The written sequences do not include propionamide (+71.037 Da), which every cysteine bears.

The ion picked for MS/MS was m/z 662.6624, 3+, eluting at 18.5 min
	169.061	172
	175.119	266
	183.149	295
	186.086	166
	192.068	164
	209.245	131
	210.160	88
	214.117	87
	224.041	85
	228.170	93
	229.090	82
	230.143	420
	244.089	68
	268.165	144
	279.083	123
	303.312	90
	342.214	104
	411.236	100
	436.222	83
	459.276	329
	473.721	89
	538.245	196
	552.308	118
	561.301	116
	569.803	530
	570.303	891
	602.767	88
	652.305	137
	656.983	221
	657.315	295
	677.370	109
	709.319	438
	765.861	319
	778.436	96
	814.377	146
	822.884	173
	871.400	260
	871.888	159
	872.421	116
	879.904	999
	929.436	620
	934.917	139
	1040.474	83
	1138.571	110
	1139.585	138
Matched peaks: y1 at 175.119, b2-H2O at 210.160, internal VN at 214.117, b2 at 228.170, internal NN at 229.090, y3²⁺ at 230.143, b3 at 342.214, y3 at 459.276, y8²⁺ at 473.721, y9²⁺ at 538.245, b5-NH3 at 552.308, y10²⁺ at 602.767, y11²⁺ at 652.305, prec-NH3³⁺ at 656.983, prec-NH3³⁺ M+1 at 657.315, y12²⁺ at 709.319, y13²⁺ at 765.861, y7-H2O at 814.377, y14²⁺ at 822.884, y15-NH3²⁺ at 871.400, y15²⁺ at 879.904, y16²⁺ at 929.436
Possible peptides: {"KVNNLNVEENNSGDQRR": 0.99}
Formula: C78H132N30O31
Theoretical neutral mass: 1984.9675 Da
Precursor mass error: -1.1 ppm
Share of listed intensity explained: 58%
Bonds covered: 11 of 16
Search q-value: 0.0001

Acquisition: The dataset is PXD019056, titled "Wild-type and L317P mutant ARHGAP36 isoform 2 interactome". The sample material stems from Mus musculus. Recorded for this sample: strain: NIH-3T3; material: fibroblast cells; treatment: retroviral transduction of ARHGAP36-LAP; time: 24 hours after transduction; medium: DMEM with 10% calf serum; extract: LAP tandem affinity purification (anti-GFP and S-protein beads), on-bead digest. Digestion: trypsin.